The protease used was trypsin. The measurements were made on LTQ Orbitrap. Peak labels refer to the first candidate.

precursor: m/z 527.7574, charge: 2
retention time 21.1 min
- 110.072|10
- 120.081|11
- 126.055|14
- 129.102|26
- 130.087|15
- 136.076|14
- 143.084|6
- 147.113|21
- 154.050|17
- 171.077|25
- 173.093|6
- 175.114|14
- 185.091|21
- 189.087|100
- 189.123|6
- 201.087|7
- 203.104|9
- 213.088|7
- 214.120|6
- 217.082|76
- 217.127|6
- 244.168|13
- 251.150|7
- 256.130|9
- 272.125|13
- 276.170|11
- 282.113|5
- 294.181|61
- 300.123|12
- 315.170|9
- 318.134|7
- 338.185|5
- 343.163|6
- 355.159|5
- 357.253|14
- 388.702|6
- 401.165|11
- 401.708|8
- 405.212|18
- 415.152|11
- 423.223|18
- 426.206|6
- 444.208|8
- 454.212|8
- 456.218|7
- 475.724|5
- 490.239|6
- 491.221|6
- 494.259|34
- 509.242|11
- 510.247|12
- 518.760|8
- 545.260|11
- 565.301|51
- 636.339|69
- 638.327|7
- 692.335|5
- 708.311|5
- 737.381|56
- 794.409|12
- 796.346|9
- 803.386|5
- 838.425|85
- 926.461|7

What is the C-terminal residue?
K = lysine.

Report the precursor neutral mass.
By the relation M = (m/z − 1.00728) × 2, M is 1053.500 Da.

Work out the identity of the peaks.
y1 +K 147.113, y2 +F 294.181, y3 +E 423.223, y4 +A 494.259, y5 +A 565.301, y6 +A 636.339, y7 +T 737.381, y8 +T 838.425, b2 +SE 217.082, b3 +T 318.134, y1-H2O 129.102, y1-NH3 130.087, y2-H2O 276.170, y3-H2O 405.212, y9-NH3++ 475.724, b3-H2O 300.123, b4-H2O 401.165, a2 189.087, prec-H2O++ 518.760, int. TA 173.093, int. TT-H2O 185.091, int. AE 201.087, int. TT 203.104, int. AAA 214.120, int. AAE 272.125, int. AAAE 343.163, immonium F 120.081

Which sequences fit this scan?
SETTAAAEFK
Reliability: 0.99
Could also be: -